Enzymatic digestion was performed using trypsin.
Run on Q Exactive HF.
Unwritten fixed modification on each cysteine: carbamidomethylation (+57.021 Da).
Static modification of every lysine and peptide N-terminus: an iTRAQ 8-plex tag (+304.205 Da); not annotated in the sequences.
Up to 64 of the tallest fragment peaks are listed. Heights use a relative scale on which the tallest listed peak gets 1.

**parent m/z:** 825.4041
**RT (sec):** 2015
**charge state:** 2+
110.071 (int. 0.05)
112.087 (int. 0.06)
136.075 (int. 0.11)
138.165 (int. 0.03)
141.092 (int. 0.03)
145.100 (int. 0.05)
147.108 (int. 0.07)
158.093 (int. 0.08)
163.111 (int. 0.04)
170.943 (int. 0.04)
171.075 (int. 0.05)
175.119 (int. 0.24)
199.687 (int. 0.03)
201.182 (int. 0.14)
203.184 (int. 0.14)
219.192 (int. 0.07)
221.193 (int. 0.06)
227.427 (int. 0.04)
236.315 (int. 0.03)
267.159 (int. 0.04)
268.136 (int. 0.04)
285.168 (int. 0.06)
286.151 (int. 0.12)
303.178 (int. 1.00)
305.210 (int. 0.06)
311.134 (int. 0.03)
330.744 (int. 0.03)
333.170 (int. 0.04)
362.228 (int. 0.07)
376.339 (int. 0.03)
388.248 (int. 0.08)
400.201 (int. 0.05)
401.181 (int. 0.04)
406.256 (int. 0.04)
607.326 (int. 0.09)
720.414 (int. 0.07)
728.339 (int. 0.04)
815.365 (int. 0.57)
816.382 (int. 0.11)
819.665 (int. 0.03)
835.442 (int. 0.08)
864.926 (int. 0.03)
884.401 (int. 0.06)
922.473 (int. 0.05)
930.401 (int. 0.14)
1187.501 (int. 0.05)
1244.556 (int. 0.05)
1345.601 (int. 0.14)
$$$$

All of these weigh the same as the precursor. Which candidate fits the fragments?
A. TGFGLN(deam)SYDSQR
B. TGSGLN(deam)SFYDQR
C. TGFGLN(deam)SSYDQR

Option B. Compare the matched b and y ions: 4 for A, 11 for B and 4 for C.

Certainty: 99%
Assignments: 112.09 imm. R-NH3, 136.08 imm. Y, 158.09 y1-NH3, 175.12 y1, 285.17 y2-H2O, 286.15 y2-NH3, 303.18 y2, 305.21 cleaved tag, 400.20 y3-H2O, 401.18 y3-NH3, 406.26 b1, 607.33 b4, 720.41 b5, 728.34 y5, 815.37 y6, 835.44 b6, 922.47 b7, 930.40 y7, 1244.56 y11